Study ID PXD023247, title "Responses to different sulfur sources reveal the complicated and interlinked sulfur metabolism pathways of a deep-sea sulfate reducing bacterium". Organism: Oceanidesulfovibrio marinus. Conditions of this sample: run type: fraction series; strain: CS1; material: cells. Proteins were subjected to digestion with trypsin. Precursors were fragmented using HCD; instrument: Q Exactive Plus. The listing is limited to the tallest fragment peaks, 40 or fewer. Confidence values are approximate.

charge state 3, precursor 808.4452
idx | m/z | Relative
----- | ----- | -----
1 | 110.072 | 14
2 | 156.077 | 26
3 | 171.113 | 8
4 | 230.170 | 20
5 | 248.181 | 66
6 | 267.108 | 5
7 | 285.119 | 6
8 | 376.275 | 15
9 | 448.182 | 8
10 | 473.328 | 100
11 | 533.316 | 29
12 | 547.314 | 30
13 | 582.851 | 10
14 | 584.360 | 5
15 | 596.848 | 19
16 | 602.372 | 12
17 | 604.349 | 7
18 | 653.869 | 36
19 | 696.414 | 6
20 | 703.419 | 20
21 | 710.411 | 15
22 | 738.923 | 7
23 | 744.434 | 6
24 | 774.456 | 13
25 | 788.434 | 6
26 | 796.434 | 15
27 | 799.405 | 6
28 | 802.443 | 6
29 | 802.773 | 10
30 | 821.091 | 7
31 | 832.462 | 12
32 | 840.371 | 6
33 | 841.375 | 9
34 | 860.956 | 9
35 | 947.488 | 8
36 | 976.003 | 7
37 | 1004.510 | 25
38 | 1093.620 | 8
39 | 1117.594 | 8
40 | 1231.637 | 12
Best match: (tmt)-LGADAVSLHVNLGDETEPK(tmt) 99%
PTMs: a TMT 6/10/11-plex tag on the N-terminus and a TMT 6/10/11-plex tag on K19
Intensity explained: 66%
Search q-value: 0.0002
Protein match: 2-amino-3,7-dideoxy-D-threo-hept-6-ulosonate synthase (DQK91_05055, A0A6P1ZNY8)
Species: Oceanidesulfovibrio marinus
Observed mass: 2422.314 Da
Order taken from the database: L1-H9
Peak labels:
- imm. H, 110.072
- int. AV, 171.113
- cleaved tag, 230.170
- y1+, 376.275
- y2+, 473.328
- b9++, 547.314
- y3-H2O+, 584.360
- b10++, 596.848
- y3+, 602.372
- b11++, 653.869
- y4+, 703.419
- b12++, 710.411
- b13++, 738.923
- b14++, 796.434
- parent-H2O+++, 802.443
- parent-NH3+++, 802.773
- y5+, 832.462
- b15++, 860.956
- y6+, 947.488
- b17++, 976.003
- y7+, 1004.510
- b9+, 1093.620
- y8+, 1117.594
- y9+, 1231.637